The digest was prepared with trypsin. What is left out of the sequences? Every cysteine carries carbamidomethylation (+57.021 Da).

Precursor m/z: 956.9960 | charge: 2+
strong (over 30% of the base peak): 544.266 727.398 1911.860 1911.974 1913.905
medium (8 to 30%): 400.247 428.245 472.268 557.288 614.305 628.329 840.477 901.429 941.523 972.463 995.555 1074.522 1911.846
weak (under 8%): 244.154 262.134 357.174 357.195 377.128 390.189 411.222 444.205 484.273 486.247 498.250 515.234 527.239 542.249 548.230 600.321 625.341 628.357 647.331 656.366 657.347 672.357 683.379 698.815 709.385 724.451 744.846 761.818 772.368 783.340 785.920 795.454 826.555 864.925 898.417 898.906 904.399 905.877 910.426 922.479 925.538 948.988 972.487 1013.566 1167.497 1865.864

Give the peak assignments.
390.189	y3
544.266	y5
657.347	y6
772.368	y7
901.429	y8
972.463	y9
864.925	y17(2+)
428.245	b5
557.288	b6
628.329	b7
727.398	b8
840.477	b9
941.523	b10
527.239	y5-NH3
709.385	b8-H2O
357.174	int GVEA

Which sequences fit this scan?
ALSGVEAVLTAEDIPGENK
How sure: 0.99